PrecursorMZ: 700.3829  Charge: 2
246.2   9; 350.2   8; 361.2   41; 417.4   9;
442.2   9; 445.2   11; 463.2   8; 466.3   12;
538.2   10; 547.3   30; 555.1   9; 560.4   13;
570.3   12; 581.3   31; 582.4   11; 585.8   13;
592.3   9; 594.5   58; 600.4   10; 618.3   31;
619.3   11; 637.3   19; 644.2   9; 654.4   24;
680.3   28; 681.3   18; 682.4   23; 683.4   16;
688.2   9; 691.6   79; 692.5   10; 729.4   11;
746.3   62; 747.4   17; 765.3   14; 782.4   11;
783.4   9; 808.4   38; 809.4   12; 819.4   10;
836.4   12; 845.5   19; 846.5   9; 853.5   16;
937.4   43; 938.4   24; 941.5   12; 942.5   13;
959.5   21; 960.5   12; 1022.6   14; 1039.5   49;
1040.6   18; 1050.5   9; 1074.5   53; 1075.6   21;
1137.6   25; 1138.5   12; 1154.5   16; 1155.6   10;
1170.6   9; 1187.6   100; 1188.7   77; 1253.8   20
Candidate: IVIDNVQAWDVK
Assignment confidence: 99%
Modifications: none
Chemical formula: C64H102N16O19
Explained intensity: 66%
Source protein: Polygalacturonase (KP509_12G061000, A0A8T2TP40)
Protein positions: 390-401
Protein's organism: Ceratopteris richardii
Stretches of unproven order: I1-V2, V11-K12
Peak labels:
  246.2 y2
  361.2 y3
  547.3 y4
  618.3 y5
  746.3 y6
  845.5 y7
  959.5 y8
  1074.5 y9
  1187.6 y10
  594.5 y10^2
  555.1 b5
  654.4 b6
  782.4 b7
  853.5 b8
  1039.5 b9
  1154.5 b10
  942.5 y8-17
  538.2 b5-17
  637.3 b6-17
  765.3 b7-17
  836.4 b8-17
  1022.6 b9-17
  1137.6 b10-17
  691.6 precursor-18^2
  619.3 y5 M+1
  747.4 y6 M+1
  846.5 y7 M+1
  960.5 y8 M+1
  1040.6 b9 M+1
  1075.6 y9 M+1
  1138.5 b10-17 M+1
  1155.6 b10 M+1
  1188.7 y10 M+1

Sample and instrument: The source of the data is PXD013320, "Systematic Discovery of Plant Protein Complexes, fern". Sampled organism(s): Ceratopteris richardii. Native protein complexes of fern (Ceratopteris richardii) frond extract were separated by size exclusion chromatography to profile co-fractionating proteins. Runs are consecutive fractions of a single separation, with no treatment comparison. The sample: run type: fraction series; material: frond extract; extract: native extract, size exclusion chromatography. enzyme=trypsin. The measurements were made on Orbitrap Fusion. Fragments were measured at unit resolution, so match them within 0.5 m/z.